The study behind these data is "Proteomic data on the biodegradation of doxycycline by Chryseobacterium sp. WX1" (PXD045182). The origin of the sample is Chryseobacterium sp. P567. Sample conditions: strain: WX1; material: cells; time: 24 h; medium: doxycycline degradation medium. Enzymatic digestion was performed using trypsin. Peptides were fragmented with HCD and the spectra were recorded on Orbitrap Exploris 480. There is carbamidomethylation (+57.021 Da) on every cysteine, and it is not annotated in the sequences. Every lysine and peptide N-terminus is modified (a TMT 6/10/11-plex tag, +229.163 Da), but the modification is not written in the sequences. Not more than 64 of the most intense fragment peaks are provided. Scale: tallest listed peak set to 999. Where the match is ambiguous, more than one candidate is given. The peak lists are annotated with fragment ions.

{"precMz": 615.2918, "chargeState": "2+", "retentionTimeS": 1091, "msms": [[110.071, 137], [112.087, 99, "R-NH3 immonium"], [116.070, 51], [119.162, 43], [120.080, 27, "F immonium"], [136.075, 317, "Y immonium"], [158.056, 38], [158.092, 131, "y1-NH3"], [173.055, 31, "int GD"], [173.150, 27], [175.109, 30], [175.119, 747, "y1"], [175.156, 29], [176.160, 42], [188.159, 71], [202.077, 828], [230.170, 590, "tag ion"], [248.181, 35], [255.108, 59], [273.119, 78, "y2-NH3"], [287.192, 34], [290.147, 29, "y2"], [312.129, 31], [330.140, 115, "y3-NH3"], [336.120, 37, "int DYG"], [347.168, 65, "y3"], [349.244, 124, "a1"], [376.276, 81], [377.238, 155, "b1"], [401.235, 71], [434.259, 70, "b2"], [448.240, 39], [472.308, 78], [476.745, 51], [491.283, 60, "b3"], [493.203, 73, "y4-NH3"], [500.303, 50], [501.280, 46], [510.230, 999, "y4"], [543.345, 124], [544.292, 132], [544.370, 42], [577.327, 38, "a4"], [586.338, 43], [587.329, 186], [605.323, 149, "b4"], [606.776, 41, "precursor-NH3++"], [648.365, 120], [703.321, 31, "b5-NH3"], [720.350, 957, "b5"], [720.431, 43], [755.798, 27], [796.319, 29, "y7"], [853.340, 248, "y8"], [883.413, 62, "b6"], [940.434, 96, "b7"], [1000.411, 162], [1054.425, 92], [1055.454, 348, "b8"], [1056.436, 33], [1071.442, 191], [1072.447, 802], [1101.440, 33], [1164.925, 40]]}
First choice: FGGNDYGDR, probability 99%
Modified residues: only the fixed ones | Molecular formula: C50[13C]4H77N14[15N]O18 | Monoisotopic mass: 1228.5676 Da | Share of listed intensity explained: 59% | Bond coverage: 8 of 8 | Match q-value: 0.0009 | Precursor neutral mass: 1228.569 Da | Specificity: one end was not made by the enzyme